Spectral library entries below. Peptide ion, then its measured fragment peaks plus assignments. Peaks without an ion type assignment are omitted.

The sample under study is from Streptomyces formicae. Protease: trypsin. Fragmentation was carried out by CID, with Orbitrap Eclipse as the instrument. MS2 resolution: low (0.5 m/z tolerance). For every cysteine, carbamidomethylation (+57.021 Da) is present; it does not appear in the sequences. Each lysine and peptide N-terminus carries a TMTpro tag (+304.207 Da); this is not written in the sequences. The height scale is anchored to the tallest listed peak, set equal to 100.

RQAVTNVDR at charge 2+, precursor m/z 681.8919
461.27|5 <b1>
594.83|28 <b8++>
604.21|6 <y5>
672.87|73 <precursor-H2O++>
902.44|8 <y8>
903.45|1 <y8 iso1>
1171.64|4 <b8-NH3>
1188.64|100 <b8>
1189.59|15 <b8 iso1>
How sure: high, 99%

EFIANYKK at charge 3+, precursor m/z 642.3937
434.20|12 <b1>
451.26|19 <y1>
523.85|10 <y3++>
580.88|12 <y4++>
581.34|8 <b2>
616.33|20 <y5++>
672.90|5 <y6++>
694.43|11 <b3>
737.86|19 <b7++>
746.46|19 <y7++>
765.42|9 <b4>
766.47|3 <b4 iso1>
883.48|100 <y2>
How sure: high, 99%

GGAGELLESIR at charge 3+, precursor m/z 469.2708
175.06|4 <y1>
288.15|9 <y2>
309.18|13 <y5++>
338.70|12 <b5++>
365.72|18 <y6++>
375.23|23 <y3>
376.32|2 <y3 iso1>
395.21|63 <b6++>
451.76|100 <b7++>
458.70|2 <y8++>
486.27|3 <y4-H2O>
490.33|5 <b3>
504.30|74 <y4>
505.18|15 <y4 iso1>
516.29|27 <b8++>
547.32|4 <b4>
559.76|13 <b9++>
607.32|6 <b10-H2O++>
616.38|4 <b10++>
617.43|44 <y5>
618.41|11 <y5 iso1>
676.37|44 <b5>
677.28|9 <b5 iso1>
789.45|25 <b6>
790.43|5 <b6 iso1>
How sure: high, 99%